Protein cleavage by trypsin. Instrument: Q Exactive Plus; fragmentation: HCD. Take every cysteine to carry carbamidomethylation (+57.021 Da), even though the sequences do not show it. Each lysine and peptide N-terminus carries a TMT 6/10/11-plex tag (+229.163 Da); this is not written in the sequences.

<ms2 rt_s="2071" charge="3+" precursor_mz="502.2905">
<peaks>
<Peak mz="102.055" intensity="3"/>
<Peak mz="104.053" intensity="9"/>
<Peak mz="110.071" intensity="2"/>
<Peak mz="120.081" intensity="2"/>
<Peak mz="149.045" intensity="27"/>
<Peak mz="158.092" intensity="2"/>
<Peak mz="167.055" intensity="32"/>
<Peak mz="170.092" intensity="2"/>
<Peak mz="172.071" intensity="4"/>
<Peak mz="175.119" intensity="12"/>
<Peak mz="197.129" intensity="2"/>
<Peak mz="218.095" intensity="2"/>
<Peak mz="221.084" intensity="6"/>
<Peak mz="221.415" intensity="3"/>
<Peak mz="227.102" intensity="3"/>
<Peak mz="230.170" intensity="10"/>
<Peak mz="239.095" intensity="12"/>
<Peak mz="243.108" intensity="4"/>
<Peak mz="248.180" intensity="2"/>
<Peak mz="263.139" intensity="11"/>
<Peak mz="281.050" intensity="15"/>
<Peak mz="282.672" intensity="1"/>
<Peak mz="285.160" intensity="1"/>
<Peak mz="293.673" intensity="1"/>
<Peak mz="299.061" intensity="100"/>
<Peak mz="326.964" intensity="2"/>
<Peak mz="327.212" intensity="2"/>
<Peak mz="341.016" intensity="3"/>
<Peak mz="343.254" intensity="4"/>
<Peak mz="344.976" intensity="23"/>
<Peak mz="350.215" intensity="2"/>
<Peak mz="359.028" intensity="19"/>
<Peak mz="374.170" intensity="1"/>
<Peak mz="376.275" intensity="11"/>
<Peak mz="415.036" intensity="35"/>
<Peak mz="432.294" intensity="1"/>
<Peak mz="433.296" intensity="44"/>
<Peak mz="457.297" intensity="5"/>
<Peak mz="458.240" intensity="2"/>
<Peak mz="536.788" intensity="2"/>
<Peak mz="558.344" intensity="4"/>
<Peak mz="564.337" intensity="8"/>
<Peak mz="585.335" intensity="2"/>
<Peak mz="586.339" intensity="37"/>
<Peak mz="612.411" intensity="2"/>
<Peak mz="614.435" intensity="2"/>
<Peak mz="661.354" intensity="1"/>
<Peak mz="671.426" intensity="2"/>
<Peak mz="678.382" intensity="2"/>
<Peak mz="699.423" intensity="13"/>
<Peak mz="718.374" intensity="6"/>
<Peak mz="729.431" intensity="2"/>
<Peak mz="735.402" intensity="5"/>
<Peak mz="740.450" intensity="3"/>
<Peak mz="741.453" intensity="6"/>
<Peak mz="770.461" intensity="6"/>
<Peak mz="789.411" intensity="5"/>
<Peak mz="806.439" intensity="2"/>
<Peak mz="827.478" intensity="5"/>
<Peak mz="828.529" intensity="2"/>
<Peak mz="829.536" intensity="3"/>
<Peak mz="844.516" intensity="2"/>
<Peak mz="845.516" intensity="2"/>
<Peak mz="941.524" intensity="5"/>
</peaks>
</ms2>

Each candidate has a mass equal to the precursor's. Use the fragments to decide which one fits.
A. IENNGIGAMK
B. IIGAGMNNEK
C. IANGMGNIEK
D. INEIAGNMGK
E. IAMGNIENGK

Choose D, INEIAGNMGK. Count of matched b and y ions: 3 for A, 2 for B, 2 for C, 14 for D and 3 for E.

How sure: 99%
Ions assigned: 102.055 = Imm-E, 104.053 = Imm-M, 230.170 = tag ion, 243.108 = internal AGN, 282.672 = y3++, 343.254 = b1+, 376.275 = y1+, 433.296 = y2+, 457.297 = b2+, 558.344 = a3+, 564.337 = y3+, 586.339 = b3+, 661.354 = y4-NH3+, 671.426 = a4+, 678.382 = y4+, 699.423 = b4+, 718.374 = y5-NH3+, 735.402 = y5+, 770.461 = b5+, 789.411 = y6-NH3+, 806.439 = y6+, 827.478 = b6+, 941.524 = b7+